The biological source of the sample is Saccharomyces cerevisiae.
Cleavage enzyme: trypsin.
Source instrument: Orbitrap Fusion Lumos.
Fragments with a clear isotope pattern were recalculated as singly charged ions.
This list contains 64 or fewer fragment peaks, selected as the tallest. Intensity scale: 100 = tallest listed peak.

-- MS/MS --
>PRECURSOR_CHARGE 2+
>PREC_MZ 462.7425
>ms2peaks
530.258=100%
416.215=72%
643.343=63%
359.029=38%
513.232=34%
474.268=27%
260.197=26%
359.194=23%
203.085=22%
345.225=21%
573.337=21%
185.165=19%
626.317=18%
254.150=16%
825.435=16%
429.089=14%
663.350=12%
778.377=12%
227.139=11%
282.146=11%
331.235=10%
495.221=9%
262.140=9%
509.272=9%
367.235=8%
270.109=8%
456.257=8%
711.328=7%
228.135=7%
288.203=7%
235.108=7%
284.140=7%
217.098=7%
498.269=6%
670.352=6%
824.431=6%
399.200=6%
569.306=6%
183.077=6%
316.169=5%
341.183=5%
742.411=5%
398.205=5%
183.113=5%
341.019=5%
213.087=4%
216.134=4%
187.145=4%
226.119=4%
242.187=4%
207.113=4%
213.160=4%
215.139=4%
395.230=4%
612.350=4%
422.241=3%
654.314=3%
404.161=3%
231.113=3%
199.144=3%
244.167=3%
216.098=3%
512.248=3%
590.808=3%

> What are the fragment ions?
y(2) = 262.14; y(3) = 359.19; y(4) = 416.22; y(5) = 530.26; y(6) = 643.34; y(7) = 742.41; b(2) = 183.08; b(3) = 282.15; b(4) = 395.23; b(5) = 509.27; b(7) = 663.35; b(8) = 778.38; y(3)-H2O = 341.18; y(4)-H2O = 398.21; y(5)-H2O = 512.25; y(5)-NH3 = 513.23; y(6)-NH3 = 626.32; a(3) = 254.15; a(4) = 367.24; internal VI-CO = 185.17; internal PD = 213.09; internal VI = 213.16; internal IN = 228.14; internal GPD = 270.11

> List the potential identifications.
#1 (-17.03)-QAVINGPDK, very high

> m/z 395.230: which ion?
The ion b(4) gives the peak at m/z 395.230; it corresponds to the first 4 residues (QAVI), charge 1+.

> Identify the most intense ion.
That's y(5) at m/z 530.258, in other words the last 5 residues (NGPDK), charge 1+.

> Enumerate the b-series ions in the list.
b2, b3, b4, b5, b7 and b8.

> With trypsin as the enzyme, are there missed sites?
There are none.